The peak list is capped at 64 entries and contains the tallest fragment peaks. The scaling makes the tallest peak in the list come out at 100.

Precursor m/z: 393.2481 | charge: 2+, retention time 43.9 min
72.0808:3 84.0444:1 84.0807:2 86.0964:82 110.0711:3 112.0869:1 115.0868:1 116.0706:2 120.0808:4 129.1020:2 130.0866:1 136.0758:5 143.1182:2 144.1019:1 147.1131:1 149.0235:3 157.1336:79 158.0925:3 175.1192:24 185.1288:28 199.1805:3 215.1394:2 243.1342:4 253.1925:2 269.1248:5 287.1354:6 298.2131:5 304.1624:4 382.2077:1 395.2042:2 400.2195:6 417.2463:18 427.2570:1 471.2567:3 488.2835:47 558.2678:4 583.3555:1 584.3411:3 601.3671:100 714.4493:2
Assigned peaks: 175.1192 y1 +R; 304.1624 y2 +E; 417.2463 y3 +L; 488.2835 y4 +A; 601.3671 y5 +L; 714.4493 y6 +I; 185.1288 b2 +AI; 298.2131 b3 +L; 158.0925 y1-NH3; 287.1354 y2-NH3; 400.2195 y3-NH3; 471.2567 y4-NH3; 583.3555 y5-H2O; 584.3411 y5-NH3; 157.1336 a2; 215.1394 internal LE-CO; 243.1342 internal LE; 427.2570 internal LALE; 84.0444 immonium E-H2O; 86.0964 immonium L/I; 112.0869 immonium R-NH3
Peptide: AILALER
How sure: 0.99
Other candidates: n/a
Chemical formula: C35H64N10O10
Calculated mass: 784.4807 Da
Mass error: +1.2 ppm
Share of listed intensity explained: 90%
From protein: Uncharacterized protein (TGME49_229640, S8F075)
Protein positions: 854-860
Species: Toxoplasma gondii
Residues the ladder does not order: none

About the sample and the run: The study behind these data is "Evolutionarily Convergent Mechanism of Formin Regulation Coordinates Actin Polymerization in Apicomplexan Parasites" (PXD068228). The material is from Toxoplasma gondii ME49. Sample details: strain: ME49; extract: in-gel tryptic digest. Digestion of the proteins employed trypsin. The instrument in this experiment was Orbitrap Eclipse.